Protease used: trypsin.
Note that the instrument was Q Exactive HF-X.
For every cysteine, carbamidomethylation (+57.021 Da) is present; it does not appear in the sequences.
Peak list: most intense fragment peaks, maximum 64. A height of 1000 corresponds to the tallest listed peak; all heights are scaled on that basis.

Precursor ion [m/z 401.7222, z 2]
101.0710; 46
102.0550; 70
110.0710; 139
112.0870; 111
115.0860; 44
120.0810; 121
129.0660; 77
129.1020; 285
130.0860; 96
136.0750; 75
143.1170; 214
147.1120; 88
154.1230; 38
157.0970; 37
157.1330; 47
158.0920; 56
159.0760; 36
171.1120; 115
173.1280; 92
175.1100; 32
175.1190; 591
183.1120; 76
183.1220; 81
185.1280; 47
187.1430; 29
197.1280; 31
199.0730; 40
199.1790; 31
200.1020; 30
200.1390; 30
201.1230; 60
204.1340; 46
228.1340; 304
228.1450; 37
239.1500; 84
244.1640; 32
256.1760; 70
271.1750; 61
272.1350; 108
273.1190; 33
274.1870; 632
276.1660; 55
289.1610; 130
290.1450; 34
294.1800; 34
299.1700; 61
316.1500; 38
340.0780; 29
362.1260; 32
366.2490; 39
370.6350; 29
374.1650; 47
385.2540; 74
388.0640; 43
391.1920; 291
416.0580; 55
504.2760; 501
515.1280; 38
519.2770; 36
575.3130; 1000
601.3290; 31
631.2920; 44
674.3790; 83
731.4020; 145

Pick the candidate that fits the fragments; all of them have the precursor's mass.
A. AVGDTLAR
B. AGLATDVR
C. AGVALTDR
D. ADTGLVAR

C, which is AGVALTDR. Match counts for b and y ions: 5 for A, 5 for B, 10 for C and 2 for D.

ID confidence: almost certain, 99%
Marked peaks: 575.3130 = y5, 175.1190 = y1, 504.2760 = y4, 228.1340 = b3, 391.1920 = y3, 129.1020 = int GV-CO, 143.1170 = int VA-CO, 731.4020 = y7, 171.1120 = int VA, 112.0870 = imm. R-NH3, 272.1350 = y2-H2O, 674.3790 = y6, 129.0660 = b2, 271.1750 = a4, 299.1700 = b4, 158.0920 = y1-NH3, 157.1330 = int AL-CO, 374.1650 = y3-NH3, 185.1280 = int AL, 101.0710 = a2, 157.0970 = int GV, 290.1450 = y2, 273.1190 = y2-NH3, 200.1390 = a3